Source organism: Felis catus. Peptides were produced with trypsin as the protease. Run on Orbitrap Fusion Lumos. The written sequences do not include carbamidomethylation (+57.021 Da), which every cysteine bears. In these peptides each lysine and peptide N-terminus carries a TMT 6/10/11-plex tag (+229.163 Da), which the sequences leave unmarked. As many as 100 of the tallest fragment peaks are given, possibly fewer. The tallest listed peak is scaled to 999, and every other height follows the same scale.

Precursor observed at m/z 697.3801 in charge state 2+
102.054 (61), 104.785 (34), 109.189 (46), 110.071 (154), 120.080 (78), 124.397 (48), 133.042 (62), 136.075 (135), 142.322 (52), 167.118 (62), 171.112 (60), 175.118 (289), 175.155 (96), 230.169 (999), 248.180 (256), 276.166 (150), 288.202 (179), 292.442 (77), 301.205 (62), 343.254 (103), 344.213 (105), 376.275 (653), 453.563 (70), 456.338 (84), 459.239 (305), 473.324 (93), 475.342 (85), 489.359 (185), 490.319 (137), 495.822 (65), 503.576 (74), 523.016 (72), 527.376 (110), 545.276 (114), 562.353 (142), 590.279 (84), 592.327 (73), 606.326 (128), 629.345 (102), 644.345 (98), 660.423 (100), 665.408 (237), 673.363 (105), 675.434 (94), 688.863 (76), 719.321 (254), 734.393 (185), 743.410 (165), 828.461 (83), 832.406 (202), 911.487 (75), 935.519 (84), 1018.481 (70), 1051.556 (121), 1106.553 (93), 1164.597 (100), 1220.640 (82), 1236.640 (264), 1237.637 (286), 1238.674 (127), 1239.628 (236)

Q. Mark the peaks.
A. y1 (376.275), y2 (562.353), y3 (675.434), y5 (935.519), b1 (344.213), b2 (459.239), b3 (590.279), b4 (719.321), b5 (832.406), b6 (1018.481), p-NH3++ (688.863), imm(E) (102.054), whole tag (230.169)

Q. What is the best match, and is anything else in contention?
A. NDMELWK, high, 99%

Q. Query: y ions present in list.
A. y1, y2, y3 and y5.

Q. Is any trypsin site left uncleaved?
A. The peptide contains none.

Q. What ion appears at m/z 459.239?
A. m/z 459.239 is b2: the first 2 residues (ND), charge 1+.